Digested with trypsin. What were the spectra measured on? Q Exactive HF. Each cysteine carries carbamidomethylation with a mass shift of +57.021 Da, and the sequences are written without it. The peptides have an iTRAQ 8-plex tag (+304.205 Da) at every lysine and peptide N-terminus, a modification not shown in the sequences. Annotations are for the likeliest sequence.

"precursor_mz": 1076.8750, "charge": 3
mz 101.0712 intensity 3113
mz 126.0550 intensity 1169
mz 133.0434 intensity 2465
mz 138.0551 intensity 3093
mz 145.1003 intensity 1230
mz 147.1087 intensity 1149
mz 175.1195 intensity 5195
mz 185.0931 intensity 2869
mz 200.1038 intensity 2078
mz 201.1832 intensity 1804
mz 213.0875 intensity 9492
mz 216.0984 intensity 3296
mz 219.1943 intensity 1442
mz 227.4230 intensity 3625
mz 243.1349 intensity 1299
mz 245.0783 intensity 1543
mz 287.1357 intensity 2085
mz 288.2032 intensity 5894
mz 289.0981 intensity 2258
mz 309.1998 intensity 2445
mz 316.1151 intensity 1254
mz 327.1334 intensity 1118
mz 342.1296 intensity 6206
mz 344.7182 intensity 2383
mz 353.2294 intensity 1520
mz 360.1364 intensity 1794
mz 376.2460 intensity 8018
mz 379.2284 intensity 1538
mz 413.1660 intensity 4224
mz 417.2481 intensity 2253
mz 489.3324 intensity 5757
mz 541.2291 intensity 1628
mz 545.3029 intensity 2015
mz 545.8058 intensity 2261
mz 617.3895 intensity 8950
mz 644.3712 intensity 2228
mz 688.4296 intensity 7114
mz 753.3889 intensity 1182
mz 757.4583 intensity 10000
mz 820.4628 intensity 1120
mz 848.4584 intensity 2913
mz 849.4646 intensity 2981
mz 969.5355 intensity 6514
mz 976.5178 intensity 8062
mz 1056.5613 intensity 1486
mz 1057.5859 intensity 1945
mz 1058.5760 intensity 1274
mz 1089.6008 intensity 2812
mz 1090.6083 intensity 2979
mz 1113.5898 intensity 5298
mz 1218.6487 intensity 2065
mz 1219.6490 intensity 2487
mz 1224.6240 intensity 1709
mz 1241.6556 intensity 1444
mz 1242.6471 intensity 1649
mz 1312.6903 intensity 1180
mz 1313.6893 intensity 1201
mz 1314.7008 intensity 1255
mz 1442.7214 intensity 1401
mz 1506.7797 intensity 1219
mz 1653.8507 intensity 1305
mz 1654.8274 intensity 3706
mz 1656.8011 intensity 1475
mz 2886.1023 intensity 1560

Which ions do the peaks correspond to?
y1 at 175.1195, y2 at 288.2032, y3 at 417.2481, y6 at 644.3712, y7 at 757.4583, y7^2+ at 379.2284, y9 at 969.5355, y10 at 1056.5613, y11 at 1113.5898, y12 at 1241.6556, y13 at 1312.6903, b1 at 376.2460, b2 at 489.3324, b3 at 617.3895, b4 at 688.4296, b5 at 848.4584, b6 at 976.5178, b7 at 1089.6008, b8 at 1218.6487, y12-17 at 1224.6240, b13-18 at 1654.8274, a5 at 820.4628, internal-SP at 185.0931, internal-QA at 200.1038, internal-PD at 213.0875, internal-SQ at 216.0984, internal-LE at 243.1349, internal-DE at 245.0783, internal-SQA at 287.1357, internal-CQ at 289.0981, internal-DEA at 316.1151, internal-PDE at 342.1296, internal-QAC at 360.1364, internal-APDE at 413.1660, Q immonium at 101.0712, C(cam) immonium at 133.0434, b5 isotope at 849.4646, b7 isotope at 1090.6083, b8 isotope at 1219.6490, y13 isotope at 1313.6893, y13 2nd isotope at 1314.7008

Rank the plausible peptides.
ALQACQLESQAAPDEAQGSPDLGAVELR
Probability: 99%

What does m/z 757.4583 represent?
That peak, m/z 757.4583, is y7: the last 7 residues (LGAVELR), charge 1+.

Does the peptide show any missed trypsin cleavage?
No.

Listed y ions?
y1, y2, y3, y6, y7, y9, y10, y11, y12 and y13.